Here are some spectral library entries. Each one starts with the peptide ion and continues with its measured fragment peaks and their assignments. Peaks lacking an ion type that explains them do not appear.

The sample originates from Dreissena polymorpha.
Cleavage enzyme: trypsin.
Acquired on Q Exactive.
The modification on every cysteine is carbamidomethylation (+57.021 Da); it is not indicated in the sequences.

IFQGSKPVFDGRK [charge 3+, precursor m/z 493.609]
112.087 5 R-NH3 immonium
120.081 70 F immonium
129.102 100 y1-H2O
130.086 10 y1-NH3
147.113 20 y1
233.164 27 a2
261.155 9 b2
322.186 4 b6-H2O(2+)
360.236 21 y3
409.728 4 y7(2+)
475.256 4 y4
545.799 5 y10(2+)
601.323 10 y11-NH3(2+)
622.325 10 y5
818.449 43 y7
Match confidence: 99%

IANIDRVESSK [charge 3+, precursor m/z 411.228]
86.097 100 L/I immonium
102.056 4 E immonium
112.087 3 R-NH3 immonium
129.102 40 y1-H2O
130.086 16 y1-NH3
147.113 24 y1
157.133 14 a2
185.129 3 b2
216.133 2 y2-H2O
234.145 6 y2
321.176 5 y3
467.255 5 y8(2+)
524.272 10 y9(2+)
559.791 14 y10(2+)
705.387 2 y6
803.400 2 y7-NH3
820.411 5 y7
933.490 2 y8
Match confidence: 99%

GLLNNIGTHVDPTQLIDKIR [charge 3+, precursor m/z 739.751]
171.113 31 b2
175.119 35 y1
200.139 10 y3-NH3(2+)
228.134 23 internal LN
229.093 13 internal NN
237.134 8 internal HV
239.114 7 internal TH
284.196 12 b3
288.202 8 y2
296.135 16 internal GTH
342.176 15 internal LNN
352.162 11 internal HVD
395.203 9 internal GTHV
416.298 44 y3
495.260 10 b5-NH3
531.328 22 y4
542.330 16 y9(2+)
644.410 28 y5
717.910 17 y12(2+)
757.499 28 y6
796.942 22 y14(2+)
797.443 28 y14(2+)+i
868.524 8 y7-NH3
885.554 16 y7
902.494 8 b9-H2O
910.511 15 y16(2+)
959.013 9 y17-NH3(2+)
959.518 13 y17-NH3(2+)+i
967.535 20 y17(2+)
986.594 10 y8
1024.068 10 y18(2+)
1066.623 8 y9-NH3
1083.652 100 y9
1134.607 10 b11
1181.656 6 y10-NH3
1198.679 49 y10
1297.748 22 y11
1434.800 7 y12
1435.795 7 y12+i
Match confidence: 99%